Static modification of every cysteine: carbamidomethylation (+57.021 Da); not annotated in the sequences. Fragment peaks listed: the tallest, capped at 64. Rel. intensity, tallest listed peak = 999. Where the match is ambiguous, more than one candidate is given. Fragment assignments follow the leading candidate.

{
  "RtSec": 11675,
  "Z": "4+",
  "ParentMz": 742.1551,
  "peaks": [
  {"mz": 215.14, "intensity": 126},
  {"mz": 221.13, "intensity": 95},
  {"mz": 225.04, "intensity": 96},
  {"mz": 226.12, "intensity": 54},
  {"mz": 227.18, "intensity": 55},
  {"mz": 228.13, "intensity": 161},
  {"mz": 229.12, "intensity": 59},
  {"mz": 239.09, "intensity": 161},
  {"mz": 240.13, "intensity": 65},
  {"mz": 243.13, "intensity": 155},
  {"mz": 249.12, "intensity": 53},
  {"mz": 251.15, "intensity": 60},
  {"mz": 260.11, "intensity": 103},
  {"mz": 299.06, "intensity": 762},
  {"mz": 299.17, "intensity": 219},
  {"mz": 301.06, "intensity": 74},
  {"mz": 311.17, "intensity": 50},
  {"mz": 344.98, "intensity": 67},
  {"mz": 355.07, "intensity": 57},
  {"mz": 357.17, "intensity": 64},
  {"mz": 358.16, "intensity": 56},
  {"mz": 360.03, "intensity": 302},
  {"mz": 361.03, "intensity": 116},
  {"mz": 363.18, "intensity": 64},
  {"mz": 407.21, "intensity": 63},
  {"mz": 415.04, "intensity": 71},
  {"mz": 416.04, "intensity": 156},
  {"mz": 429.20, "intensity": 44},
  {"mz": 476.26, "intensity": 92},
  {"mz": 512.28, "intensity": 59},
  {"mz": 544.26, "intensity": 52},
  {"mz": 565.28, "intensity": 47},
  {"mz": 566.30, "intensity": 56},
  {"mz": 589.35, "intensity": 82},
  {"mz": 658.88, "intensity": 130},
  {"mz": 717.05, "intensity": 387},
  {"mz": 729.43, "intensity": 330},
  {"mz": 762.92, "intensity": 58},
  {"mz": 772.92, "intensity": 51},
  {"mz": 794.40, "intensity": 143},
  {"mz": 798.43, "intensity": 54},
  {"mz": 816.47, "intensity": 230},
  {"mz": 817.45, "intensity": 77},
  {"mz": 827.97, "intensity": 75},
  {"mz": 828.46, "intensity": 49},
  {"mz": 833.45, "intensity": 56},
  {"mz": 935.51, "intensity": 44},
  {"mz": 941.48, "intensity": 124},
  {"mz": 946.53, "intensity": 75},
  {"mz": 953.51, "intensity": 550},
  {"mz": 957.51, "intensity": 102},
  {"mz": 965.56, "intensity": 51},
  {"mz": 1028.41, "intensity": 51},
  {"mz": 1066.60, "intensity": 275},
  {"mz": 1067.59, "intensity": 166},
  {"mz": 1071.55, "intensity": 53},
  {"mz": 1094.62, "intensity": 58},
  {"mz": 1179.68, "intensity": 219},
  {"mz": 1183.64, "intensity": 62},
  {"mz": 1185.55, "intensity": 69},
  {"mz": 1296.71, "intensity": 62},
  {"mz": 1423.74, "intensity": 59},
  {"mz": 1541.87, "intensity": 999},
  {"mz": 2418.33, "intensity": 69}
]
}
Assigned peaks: 729.43 y7 | 816.47 y8 | 953.51 y9 | 1066.60 y10 | 1179.68 y11 | 658.88 y12^2 | 1541.87 y14 | 827.97 y15^2 | 299.17 b3 | 512.28 b5 | 935.51 y9-18 | 762.92 y14-17^2 | 1183.64 y21-17^2 | 363.18 internal-PQH | 476.26 internal-LPQH | 589.35 internal-PQHLI
Potential peptides:
- NALNVAQMLENILPQHLIHSPGVLSTR [0.90]
Formula: C130H217N39O38S
Error: -1.8 ppm
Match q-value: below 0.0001
Neutral mass: 2964.591 Da
Residues whose order the peaks leave open: N1-L3, N4-V5, A6-I12, P14-Q15, P21-R27

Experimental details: Origin (species): Schistosoma mansoni. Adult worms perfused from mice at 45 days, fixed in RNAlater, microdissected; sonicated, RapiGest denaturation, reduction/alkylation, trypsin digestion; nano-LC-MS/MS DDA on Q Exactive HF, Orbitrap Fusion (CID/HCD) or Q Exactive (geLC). The sample: material: male head; time: adult, 45 days after mouse infection; sex: male. Proteolysis: trypsin.